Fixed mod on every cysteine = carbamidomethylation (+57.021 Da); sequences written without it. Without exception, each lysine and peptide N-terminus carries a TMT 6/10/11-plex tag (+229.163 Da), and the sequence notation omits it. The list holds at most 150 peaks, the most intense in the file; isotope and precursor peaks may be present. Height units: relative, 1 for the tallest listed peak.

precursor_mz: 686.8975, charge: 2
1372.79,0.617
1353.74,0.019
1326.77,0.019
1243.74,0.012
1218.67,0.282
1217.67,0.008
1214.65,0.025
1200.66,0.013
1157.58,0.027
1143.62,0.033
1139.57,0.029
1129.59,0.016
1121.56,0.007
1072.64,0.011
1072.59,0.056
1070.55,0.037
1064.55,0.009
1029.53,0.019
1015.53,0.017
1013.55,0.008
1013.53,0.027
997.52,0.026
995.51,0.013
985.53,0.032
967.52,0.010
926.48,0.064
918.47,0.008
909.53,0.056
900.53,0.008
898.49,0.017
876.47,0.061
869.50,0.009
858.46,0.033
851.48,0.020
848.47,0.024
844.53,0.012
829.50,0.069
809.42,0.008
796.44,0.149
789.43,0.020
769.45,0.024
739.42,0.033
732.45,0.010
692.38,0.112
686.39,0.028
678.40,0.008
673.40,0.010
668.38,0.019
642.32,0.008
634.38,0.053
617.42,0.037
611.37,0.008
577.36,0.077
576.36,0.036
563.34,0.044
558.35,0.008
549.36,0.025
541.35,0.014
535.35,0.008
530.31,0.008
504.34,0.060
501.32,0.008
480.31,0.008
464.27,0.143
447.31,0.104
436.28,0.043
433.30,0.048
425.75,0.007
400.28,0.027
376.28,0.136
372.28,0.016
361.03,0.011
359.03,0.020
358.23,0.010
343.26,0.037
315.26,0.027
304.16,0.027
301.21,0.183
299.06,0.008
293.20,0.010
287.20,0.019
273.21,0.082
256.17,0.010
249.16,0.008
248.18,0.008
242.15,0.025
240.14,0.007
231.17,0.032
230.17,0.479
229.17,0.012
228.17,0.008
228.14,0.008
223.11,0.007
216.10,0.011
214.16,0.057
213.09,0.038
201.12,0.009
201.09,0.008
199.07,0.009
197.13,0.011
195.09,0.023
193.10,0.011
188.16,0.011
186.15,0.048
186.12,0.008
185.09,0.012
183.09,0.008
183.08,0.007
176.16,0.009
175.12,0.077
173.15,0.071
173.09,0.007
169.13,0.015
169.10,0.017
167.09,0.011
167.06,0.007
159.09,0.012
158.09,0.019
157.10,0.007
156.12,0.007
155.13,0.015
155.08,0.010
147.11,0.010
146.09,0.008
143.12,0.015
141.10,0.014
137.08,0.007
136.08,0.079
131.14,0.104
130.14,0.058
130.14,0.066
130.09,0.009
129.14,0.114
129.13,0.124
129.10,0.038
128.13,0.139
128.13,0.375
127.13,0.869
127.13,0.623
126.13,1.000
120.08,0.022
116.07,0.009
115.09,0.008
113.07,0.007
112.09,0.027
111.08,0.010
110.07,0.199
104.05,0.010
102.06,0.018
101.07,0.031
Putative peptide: AYLGYEAK (near certain)
Calculated mass: 1371.7804 Da
Error: +0.0 ppm
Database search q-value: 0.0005
Species: Cupriavidus necator
Precursor neutral mass: 1371.780 Da
Marked peaks: Imm-E 102.06, reporter 126.13, reporter 127.13, reporter 127.13, reporter 128.13, reporter 128.13, reporter 129.13, reporter 129.14, reporter 130.14, reporter 130.14, reporter 131.14, Imm-Y 136.08, Imm-Y isotope 137.08, intact tag 230.17, intact tag isotope 231.17, a1 273.21, b1 301.21, y1 376.28, a2 436.28, y2 447.31, b2 464.27, a3 549.36, y3-H2O 558.35, y3 576.36, b3 577.36, b4 634.38, y4 739.42, y5 796.44, a6 898.49, y6 909.53, b6 926.48, b7 997.52, y7 1072.59, prec 1372.79

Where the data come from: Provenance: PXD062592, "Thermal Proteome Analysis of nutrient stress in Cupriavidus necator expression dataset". Species of origin: Cupriavidus necator H16. Sample conditions: strain: H16; material: cells. The protease used was trypsin. For these measurements the instrument was Q Exactive. Fragment m/z values are singly charged equivalents where a charge could be assigned, and as recorded otherwise.